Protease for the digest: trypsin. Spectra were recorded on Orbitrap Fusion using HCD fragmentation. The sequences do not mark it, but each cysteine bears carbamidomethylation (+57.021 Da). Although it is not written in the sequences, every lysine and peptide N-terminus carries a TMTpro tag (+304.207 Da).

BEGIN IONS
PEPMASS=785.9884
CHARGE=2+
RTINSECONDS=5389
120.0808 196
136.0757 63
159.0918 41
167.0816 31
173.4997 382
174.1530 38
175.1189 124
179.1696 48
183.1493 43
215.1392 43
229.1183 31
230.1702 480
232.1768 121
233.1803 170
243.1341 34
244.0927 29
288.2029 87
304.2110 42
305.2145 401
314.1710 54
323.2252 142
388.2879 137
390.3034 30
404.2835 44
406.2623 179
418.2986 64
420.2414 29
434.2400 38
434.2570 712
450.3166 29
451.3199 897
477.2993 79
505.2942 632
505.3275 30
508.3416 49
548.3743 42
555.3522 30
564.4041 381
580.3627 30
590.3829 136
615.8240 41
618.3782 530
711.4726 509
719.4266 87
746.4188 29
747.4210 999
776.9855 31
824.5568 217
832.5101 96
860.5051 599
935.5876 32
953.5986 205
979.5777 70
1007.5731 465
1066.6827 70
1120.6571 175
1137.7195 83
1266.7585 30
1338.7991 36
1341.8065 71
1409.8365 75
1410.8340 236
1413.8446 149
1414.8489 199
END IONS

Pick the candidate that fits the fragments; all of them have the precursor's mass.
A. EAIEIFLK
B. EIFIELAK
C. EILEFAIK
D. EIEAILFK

Option A, EAIEIFLK. b and y ions with a match: 15 for A, 4 for B, 6 for C and 8 for D.

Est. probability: 0.99
Annotated peaks: immonium F = 120.08 | IE-CO internal = 215.14 | IE internal = 243.13 | tag ion = 305.21 | AIE internal = 314.17 | a1+ = 406.26 | b1+ = 434.26 | y1+ = 451.32 | y5++ = 477.30 | b2+ = 505.29 | y2+ = 564.40 | a3+ = 590.38 | b3+ = 618.38 | y3+ = 711.47 | a4+ = 719.43 | b4+ = 747.42 | parent-H2O++ = 776.99 | y4+ = 824.56 | a5+ = 832.51 | b5+ = 860.51 | y5-H2O+ = 935.59 | y5+ = 953.60 | a6+ = 979.58 | b6+ = 1007.57 | y6+ = 1066.68 | b7+ = 1120.66 | y7+ = 1137.72